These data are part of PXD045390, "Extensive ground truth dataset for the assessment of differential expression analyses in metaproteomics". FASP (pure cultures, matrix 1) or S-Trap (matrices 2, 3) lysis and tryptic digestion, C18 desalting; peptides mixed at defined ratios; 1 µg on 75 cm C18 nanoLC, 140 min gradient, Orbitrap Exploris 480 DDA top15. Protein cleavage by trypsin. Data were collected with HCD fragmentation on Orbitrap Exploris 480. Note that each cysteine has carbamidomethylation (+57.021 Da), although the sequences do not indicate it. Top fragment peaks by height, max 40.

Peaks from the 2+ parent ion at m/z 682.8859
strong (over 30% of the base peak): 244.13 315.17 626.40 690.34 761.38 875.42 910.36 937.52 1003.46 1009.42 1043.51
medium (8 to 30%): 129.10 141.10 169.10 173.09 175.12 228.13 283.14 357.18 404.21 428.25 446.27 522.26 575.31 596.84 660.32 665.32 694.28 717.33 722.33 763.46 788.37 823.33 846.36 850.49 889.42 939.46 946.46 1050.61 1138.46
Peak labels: y6 626.40; y9 937.52; b3 244.13; b4 315.17; y8 850.49; y7 763.46; y1 175.12; y12++ 596.84; y10 1050.61; b2 173.09; b5 428.25
Sequence: TAAALSSHPVGVVR
Match probability: 99%
Precursor error: +0.0 ppm | Share of listed intensity explained: 30% | Cleavages seen: 8 of 13 | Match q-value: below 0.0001 | Precursor neutral mass: 1363.757 Da | Order not shown by the fragments: T1-A2, P9-V13
Probable co-eluting peptide: NREIM(ox)GATNPANADEGTIR (3+), giving y4 446.27; y5 575.31; b5 660.32; y6 690.34; b6 717.33; y7 761.38; b7 788.37; y8 875.42; b8 889.42; y9 946.46; b9 1003.46; y10 1043.51